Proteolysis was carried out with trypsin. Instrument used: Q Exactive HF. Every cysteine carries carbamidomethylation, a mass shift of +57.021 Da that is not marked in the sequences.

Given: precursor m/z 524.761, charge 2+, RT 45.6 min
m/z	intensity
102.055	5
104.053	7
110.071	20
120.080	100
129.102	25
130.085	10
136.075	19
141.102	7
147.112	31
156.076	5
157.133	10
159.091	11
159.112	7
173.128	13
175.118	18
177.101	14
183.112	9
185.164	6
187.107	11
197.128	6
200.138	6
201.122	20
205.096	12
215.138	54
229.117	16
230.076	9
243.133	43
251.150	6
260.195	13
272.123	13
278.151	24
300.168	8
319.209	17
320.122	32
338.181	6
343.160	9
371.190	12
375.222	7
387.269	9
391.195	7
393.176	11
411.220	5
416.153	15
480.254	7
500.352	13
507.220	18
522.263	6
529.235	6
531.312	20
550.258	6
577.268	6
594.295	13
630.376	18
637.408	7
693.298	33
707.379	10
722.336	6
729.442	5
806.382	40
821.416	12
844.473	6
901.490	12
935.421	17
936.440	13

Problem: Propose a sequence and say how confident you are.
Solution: IEIWNDMK
P(correct): 0.99
Other candidates: nothing close

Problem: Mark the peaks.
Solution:
| m/z | ion |
|---|---|
| 147.112 | y1 |
| 278.151 | y2 |
| 393.176 | y3 |
| 507.220 | y4 |
| 693.298 | y5 |
| 806.382 | y6 |
| 935.421 | y7 |
| 243.133 | b2 |
| 129.102 | y1-H2O |
| 130.085 | y1-NH3 |
| 215.138 | a2 |
| 416.153 | internal WND |
| 529.235 | internal IWND |
| 102.055 | Imm-E |
| 104.053 | Imm-M |
| 159.091 | Imm-W |

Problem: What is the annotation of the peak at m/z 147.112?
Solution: m/z 147.112 is due to y1, that is, the last residue (K), charge 1+.